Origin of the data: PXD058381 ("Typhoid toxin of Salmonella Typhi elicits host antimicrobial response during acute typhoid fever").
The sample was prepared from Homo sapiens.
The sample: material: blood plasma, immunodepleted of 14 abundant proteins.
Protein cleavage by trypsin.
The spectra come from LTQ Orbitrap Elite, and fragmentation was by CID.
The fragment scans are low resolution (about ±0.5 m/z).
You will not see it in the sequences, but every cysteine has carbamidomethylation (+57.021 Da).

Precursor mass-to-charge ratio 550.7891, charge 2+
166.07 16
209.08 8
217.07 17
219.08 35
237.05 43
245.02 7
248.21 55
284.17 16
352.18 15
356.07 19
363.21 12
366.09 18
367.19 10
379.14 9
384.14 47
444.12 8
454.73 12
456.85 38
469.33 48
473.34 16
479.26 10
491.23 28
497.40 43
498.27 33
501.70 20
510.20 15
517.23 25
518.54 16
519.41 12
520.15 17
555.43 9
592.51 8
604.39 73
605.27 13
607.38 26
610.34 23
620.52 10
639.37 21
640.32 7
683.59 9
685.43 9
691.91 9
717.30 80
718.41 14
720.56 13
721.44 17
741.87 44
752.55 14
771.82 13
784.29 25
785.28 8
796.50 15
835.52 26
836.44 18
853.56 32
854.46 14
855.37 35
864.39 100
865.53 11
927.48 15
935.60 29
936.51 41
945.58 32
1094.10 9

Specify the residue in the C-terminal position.
It is lysine (K).

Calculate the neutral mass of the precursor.
It is 1099.564 Da, since (m/z − 1.00728) × 2 gives that value.

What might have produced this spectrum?
[+27.9949]-HAFILQDTK (90%)

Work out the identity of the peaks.
166.07 -> b(1), 209.08 -> a(2), 219.08 -> b(2)-H2O, 237.05 -> b(2), 248.21 -> y(2), 356.07 -> a(3), 363.21 -> y(3), 366.09 -> b(3)-H2O, 384.14 -> b(3), 479.26 -> b(4)-H2O, 491.23 -> y(4), 497.40 -> b(4), 592.51 -> b(5)-H2O, 604.39 -> y(5), 605.27 -> y(5) M+1, 610.34 -> b(5), 717.30 -> y(6), 718.41 -> y(6) M+1, 721.44 -> b(6)-NH3, 835.52 -> b(7)-H2O, 853.56 -> b(7), 854.46 -> b(7) M+1, 864.39 -> y(7), 865.53 -> y(7) M+1, 935.60 -> y(8), 936.51 -> b(8)-H2O